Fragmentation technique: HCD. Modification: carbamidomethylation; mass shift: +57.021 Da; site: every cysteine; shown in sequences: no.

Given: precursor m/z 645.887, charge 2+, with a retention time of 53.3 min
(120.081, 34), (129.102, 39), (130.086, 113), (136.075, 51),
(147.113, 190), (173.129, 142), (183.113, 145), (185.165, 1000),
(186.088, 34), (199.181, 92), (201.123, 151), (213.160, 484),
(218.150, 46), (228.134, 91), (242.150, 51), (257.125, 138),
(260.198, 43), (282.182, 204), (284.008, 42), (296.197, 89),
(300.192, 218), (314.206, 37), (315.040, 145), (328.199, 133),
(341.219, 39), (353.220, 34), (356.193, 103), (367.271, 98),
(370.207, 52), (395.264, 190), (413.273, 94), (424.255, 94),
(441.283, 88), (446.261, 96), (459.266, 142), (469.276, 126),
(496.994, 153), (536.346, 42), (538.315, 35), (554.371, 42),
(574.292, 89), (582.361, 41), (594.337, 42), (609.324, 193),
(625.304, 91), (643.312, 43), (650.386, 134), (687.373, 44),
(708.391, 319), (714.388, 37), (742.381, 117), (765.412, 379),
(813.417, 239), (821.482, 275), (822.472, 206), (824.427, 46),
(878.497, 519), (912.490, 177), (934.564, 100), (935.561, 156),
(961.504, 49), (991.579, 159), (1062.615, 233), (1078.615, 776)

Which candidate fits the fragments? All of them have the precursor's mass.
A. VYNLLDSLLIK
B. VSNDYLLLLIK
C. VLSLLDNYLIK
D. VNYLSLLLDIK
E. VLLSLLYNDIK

Candidate C: VLSLLDNYLIK.

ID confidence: secure
Marked peaks: 129.102 = y(1)-H2O, 130.086 = y(1)-NH3, 136.075 = Y immonium, 147.113 = y(1), 173.129 = int LS-CO, 183.113 = int LS-H2O, 185.165 = a(2), 201.123 = int LS, 213.160 = b(2), 260.198 = y(2), 282.182 = b(3)-H2O, 296.197 = int LSL-H2O, 300.192 = b(3), 314.206 = int LSL, 395.264 = b(4)-H2O, 413.273 = b(4), 536.346 = y(4), 650.386 = y(5), 765.412 = y(6), 878.497 = y(7), 991.579 = y(8), 1078.615 = y(9)